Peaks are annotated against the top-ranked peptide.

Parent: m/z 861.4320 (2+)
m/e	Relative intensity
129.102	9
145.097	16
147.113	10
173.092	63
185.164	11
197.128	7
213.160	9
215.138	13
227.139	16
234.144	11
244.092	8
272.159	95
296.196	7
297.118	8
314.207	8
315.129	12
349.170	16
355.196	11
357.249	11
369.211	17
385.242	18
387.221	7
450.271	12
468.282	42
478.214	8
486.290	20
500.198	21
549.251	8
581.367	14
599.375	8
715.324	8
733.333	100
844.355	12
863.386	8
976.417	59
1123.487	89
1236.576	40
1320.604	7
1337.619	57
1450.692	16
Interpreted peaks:
y1: 147.113
y2: 234.144
y3: 349.170
y4: 478.214
y5: 549.251
y7: 733.333
y9: 976.417
y10: 1123.487
y11: 1236.576
y12: 1337.619
y13: 1450.692
b2: 173.092
b3: 272.159
b4: 385.242
b5: 486.290
b6: 599.375
y1-18: 129.102
y7-18: 715.324
b5-18: 468.282
b6-18: 581.367
a2: 145.097
a4: 357.249
internal VI-28: 185.164
internal IT-18: 197.128
internal VI: 213.160
internal IT: 215.138
internal NE: 244.092
internal VIT-18: 296.196
internal VIT: 314.207
internal PSAED: 500.198
Candidate: TAVITLFNEPSAEDSK
Assignment confidence: secure
Elemental formula: C75H120N18O28
Calculated monoisotopic mass: 1720.8519 Da
Mass error: -1.5 ppm
Species: Homo sapiens
Measured neutral mass: 1720.849 Da
Order not shown by the fragments: T1-A2, N8-E9, P10-S11

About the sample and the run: Sample: Homo sapiens. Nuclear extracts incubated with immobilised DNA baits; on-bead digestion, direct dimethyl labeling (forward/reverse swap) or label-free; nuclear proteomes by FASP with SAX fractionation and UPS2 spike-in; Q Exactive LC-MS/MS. Sample conditions: strain: K562; treatment: none (nuclear proteome); extract: nuclear extract, FASP digest; method: label-free, SAX fractionation; fraction: SAX pH 8. Fragmented using HCD.